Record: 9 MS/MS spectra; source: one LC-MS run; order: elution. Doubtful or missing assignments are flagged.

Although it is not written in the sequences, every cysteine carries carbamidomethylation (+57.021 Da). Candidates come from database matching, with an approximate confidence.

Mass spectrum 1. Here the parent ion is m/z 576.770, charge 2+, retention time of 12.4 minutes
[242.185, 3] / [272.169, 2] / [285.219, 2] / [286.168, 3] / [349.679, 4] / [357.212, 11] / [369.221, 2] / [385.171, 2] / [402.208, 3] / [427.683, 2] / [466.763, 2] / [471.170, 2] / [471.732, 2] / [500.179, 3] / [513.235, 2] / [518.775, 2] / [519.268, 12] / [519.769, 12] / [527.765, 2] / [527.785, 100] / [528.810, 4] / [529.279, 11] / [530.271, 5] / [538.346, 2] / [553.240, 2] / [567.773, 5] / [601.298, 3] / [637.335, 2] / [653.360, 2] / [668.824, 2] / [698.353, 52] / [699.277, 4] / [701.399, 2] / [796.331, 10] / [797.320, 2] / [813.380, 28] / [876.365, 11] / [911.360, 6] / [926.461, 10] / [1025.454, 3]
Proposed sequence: KLDPAQS[Phospho]ASR [low, 55%] or KLDPAQSAS[Phospho]R [low, 45%]
Source protein: Spectrin alpha chain, non-erythrocytic 1 (SPTAN1, Q13813); Precursor neutral mass: 1151.525 Da
Fragment ions (best match): b2 242.185, y7-H3PO4++ 349.679, b3 357.212, y4-H3PO4 402.208, p-H3PO4++ 527.785, y5-H3PO4 530.271, y6-H3PO4 601.298, b6 653.360, y7-H3PO4 698.353, y6 699.277, y7 796.331, y8-H3PO4 813.380, y8 911.360, y9-H3PO4 926.461

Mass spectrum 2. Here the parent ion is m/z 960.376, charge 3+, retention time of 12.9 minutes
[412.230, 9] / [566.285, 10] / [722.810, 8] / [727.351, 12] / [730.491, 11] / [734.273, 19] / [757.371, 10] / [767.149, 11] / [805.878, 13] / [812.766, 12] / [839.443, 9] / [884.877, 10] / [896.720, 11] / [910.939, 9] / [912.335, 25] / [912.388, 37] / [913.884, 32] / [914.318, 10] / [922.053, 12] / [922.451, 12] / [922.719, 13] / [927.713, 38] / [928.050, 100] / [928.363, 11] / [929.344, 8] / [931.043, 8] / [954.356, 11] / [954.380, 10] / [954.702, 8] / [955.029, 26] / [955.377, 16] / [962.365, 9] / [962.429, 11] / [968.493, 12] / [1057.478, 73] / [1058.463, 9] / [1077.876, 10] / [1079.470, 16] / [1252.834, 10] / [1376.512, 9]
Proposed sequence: KSDGACDS[Phospho]PSS[Phospho]DKENSSQIAQDHQK [very low, 15%] or KSDGACDS[Phospho]PS[Phospho]SDKENSSQIAQDHQK [very low, 15%] or KSDGACDS[Phospho]PSSDKENSS[Phospho]QIAQDHQK [very low, 10%] or KSDGACDS[Phospho]PSSDKENS[Phospho]SQIAQDHQK [very low, 5%] or something unlisted [low, 55%]
Precursor neutral mass: 2878.106 Da
Fragment ions (best match): y3 412.230, b7 734.273, y14-NH3++ 805.878, b14++ 812.766, y7 839.443, p-H3PO4+++ 927.713, p-H3PO4+++ iso1 928.050, p-H2O+++ 954.380, p-NH3+++ 954.702, p-NH3+++ iso1 955.029

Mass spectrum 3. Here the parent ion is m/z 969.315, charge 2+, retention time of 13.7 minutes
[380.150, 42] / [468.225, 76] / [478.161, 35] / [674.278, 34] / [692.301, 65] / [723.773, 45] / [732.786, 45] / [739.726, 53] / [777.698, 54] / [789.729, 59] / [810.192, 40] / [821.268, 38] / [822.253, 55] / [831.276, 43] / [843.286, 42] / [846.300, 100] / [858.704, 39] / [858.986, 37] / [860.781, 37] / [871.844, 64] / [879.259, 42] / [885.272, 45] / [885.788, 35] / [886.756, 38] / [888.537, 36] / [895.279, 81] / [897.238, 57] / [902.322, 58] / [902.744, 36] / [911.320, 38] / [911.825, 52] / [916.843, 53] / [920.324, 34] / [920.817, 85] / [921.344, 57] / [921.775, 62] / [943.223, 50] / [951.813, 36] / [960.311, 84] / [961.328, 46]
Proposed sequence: AHSTASHS[Phospho]S[Phospho]SNSEDTEM [very low, 10%] or AHSTASHSS[Phospho]S[Phospho]NSEDTEM [very low, 5%] or AHSTASHSSS[Phospho]NS[Phospho]EDTEM [very low, 5%] or AHSTASHSS[Phospho]SNS[Phospho]EDTEM [very low, 5%] or something unlisted [moderate, 75%]
Precursor neutral mass: 1936.615 Da
Fragment ions (best match): y3 380.150, b5 468.225, b7 692.301, b15-H2O++ 821.268, b16-H2O++ 885.788, p-H3PO4++ 920.324, p-H2O++ 960.311

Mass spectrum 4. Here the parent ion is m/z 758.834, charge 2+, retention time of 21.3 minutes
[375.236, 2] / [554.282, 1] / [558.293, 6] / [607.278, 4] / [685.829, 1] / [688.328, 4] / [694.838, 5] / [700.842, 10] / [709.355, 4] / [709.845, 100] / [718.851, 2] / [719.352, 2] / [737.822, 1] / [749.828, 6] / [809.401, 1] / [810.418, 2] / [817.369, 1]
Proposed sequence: TSDLRDEAS[Phospho]SVTR [low, 45%] or TSDLRDEASS[Phospho]VTR [low, 40%] or something unlisted [very low, 15%]
Source protein: Zinc finger CCCH domain-containing protein 18 (ZC3H18, Q86VM9); Precursor neutral mass: 1515.653 Da
Fragment ions (best match): y3 375.236, y10-H3PO4++ 558.293, y10++ 607.278, b6 688.328, p-H3PO4++ 709.845, p-H2O++ 749.828, b7 817.369

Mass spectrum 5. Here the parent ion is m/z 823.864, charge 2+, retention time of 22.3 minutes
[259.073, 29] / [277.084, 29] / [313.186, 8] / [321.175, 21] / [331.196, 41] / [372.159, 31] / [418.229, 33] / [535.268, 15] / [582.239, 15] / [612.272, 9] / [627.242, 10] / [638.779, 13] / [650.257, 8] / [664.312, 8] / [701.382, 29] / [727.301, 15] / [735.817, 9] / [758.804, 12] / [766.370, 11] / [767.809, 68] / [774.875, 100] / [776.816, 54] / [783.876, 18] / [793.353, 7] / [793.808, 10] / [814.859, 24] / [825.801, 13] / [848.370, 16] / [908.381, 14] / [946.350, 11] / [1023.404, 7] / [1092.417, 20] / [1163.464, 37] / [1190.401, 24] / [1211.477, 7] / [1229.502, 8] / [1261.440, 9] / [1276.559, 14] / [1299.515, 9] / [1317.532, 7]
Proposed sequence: FMEQSRS[Phospho]PSVSPSK [low, 40%] or FMEQS[Phospho]RSPSVSPSK [very low, 20%] or something unlisted [low, 40%]
Precursor neutral mass: 1645.713 Da
Fragment ions (best match): y3-H2O 313.186, y3 331.196, y4 418.229, b11-NH3++ 650.257, y7 701.382, p-H3PO4++ 774.875, p-H2O++ 814.859, b7-H3PO4 848.370, b7 946.350, b10-H2O 1211.477, b10 1229.502, b11-NH3 1299.515

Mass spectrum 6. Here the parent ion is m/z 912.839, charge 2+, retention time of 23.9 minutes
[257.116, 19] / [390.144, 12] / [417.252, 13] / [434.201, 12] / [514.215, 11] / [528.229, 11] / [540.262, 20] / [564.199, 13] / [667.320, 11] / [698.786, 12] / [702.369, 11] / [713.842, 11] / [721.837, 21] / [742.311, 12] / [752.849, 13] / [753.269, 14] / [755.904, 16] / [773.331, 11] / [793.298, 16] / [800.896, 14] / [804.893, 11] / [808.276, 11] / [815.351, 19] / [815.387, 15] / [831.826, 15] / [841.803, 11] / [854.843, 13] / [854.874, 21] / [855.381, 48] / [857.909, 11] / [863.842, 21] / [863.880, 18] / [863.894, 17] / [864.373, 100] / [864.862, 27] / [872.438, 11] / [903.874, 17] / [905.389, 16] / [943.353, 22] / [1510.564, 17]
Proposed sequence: AACSSSEEDDCVS[Phospho]LSK [low, 45%] or AACSSSEEDDCVSLS[Phospho]K [low, 45%]
Source protein: Mitochondrial fission regulator 1-like (MTFR1L, Q9H019); Precursor neutral mass: 1823.663 Da
Fragment ions (best match): b4 390.144, b6 564.199, y13-NH3++ 753.269, y6 773.331, y14++ 841.803, p-H3PO4++ 863.842, y8-H3PO4 905.389

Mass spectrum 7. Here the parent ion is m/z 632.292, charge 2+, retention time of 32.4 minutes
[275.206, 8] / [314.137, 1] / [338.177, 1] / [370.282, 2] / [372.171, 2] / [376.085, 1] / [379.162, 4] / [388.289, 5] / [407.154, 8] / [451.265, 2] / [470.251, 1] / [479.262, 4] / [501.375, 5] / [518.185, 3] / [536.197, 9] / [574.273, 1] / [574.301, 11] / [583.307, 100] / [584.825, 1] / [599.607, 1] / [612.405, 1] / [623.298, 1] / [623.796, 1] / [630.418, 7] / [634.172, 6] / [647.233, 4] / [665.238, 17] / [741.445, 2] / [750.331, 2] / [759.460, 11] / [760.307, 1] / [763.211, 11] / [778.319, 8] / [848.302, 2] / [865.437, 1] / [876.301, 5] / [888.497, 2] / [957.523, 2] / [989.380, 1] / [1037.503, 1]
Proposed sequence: SFNCSS[Phospho]LLKK [very low, 35%] or SFNCS[Phospho]SLLKK [very low, 30%] or S[Phospho]FNCSSLLKK [very low, 25%]
Precursor neutral mass: 1262.569 Da
Fragment ions (best match): y2 275.206, y3-H2O 370.282, y3 388.289, y4 501.375, p-H3PO4++ 583.307, p-H2O++ 623.298, p-H2O++ iso1 623.796, b6-H3PO4 665.238, b6 763.211, b7-H3PO4 778.319, a7 848.302, b7 876.301, b8 989.380

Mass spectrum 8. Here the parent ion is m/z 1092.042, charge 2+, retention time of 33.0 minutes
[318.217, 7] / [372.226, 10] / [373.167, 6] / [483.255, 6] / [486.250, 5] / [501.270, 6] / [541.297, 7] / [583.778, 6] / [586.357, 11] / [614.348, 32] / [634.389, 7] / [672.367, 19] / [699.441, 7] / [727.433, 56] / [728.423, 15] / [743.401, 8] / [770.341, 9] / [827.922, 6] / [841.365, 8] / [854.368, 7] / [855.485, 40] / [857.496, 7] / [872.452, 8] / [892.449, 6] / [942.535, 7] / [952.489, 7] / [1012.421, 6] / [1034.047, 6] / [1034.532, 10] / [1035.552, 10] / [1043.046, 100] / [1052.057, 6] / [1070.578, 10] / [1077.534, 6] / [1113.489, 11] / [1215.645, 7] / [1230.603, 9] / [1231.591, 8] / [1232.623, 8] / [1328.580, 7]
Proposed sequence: KTAAELLQSQGSQAGGS[Phospho]QTLK [moderate, 65%] or KTAAELLQSQGSQAGGSQT[Phospho]LK [very low, 25%]
Source protein: Septin-6 (SEPTIN6, Q14141); Precursor neutral mass: 2182.069 Da
Fragment ions (best match): b4 372.226, int. TAAE 373.167, b5-H2O 483.255, b5 501.270, a6 586.357, b6 614.348, y7-H3PO4 672.367, a7 699.441, b7 727.433, y8-H3PO4 743.401, y7 770.341, b8 855.485, p-H3PO4++ 1043.046, b10 1070.578, y11 1113.489, y13-H3PO4 1230.603, y13 1328.580

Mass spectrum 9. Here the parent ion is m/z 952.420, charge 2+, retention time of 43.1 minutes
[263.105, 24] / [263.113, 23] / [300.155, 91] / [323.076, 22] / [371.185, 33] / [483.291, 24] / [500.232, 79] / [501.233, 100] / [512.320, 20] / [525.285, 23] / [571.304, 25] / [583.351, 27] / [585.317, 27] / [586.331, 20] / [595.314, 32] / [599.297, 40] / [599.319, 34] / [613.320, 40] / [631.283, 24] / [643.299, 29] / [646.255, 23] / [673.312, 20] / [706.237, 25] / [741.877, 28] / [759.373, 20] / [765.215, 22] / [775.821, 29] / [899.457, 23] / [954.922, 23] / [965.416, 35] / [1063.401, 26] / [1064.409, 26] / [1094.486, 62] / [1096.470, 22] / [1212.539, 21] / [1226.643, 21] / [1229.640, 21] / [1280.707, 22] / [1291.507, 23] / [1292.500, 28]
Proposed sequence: VEAAEIVEGEDS[Phospho]AYSVR [moderate, 80%] or VEAAEIVEGEDSAYS[Phospho]VR [very low, 10%]
Source protein: Filamin-C (FLNC, Q14315); Precursor neutral mass: 1902.825 Da
Fragment ions (best match): b3 300.155, b4 371.185, b5 500.232, a6 585.317, y5 595.314, b6 613.320, y11++ 646.255, y9-H3PO4 965.416, y9 1063.401, y9 iso1 1064.409, y10-H3PO4 1094.486, y11 1291.507, y11 iso1 1292.500

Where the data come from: The sample was prepared from Homo sapiens. Peptides were generated by digestion with trypsin. The data come from autoflex.